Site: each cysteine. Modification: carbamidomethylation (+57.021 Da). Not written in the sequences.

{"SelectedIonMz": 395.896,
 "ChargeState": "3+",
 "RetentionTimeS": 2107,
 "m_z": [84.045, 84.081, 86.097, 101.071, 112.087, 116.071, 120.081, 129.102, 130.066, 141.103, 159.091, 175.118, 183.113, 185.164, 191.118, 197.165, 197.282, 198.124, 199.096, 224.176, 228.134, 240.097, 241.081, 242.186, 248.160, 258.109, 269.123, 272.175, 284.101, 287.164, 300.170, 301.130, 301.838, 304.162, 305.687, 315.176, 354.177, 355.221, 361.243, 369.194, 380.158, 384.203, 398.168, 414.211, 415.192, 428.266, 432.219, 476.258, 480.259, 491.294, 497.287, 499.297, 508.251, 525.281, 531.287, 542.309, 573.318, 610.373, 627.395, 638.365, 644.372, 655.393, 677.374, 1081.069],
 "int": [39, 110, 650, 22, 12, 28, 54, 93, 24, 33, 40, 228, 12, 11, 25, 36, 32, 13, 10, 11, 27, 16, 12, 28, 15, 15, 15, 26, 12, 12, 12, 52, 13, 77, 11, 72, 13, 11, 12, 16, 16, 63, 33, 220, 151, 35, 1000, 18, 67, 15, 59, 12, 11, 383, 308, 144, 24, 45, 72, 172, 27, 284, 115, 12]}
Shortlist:
1. KLWNLVQER (high)
PTMs: none; Chemical formula: C54H88N16O14; Backbone bonds with an ion: 7 of 8; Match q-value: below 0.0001; Neutral mass: 1184.666 Da; Order not fixed by the main ion series: K1-L2
Identified fragments: 84.05 (Imm-E-H2O); 84.08 (Imm-K-NH3); 86.10 (Imm-L/I); 101.07 (Imm-Q); 112.09 (Imm-R-NH3); 159.09 (Imm-W); 175.12 (y1); 224.18 (b2-H2O); 228.13 (internal-NL); 240.10 (internal-QE-H2O); 242.19 (b2); 258.11 (internal-QE); 272.18 (internal-LW-CO); 300.17 (internal-LW); 301.13 (internal-WN); 304.16 (y2); 414.21 (y3-H2O); 415.19 (y3-NH3); 428.27 (b3); 432.22 (y3); 525.28 (b4-NH3); 531.29 (y4); 542.31 (b4); 627.40 (a5); 638.37 (b5-NH3); 644.37 (y5); 655.39 (b5)

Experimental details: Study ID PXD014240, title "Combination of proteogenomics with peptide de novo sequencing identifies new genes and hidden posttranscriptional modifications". The sample analysed here came from Sordaria macrospora. Sample conditions: strain: R19027 (wild type); genotype: wild type; genome: PRJNA391581; material: mycelium; time: 7 days; medium: BMM liquid medium; method: trypsin digestion, pH 8. Enzyme used for proteolysis: trypsin.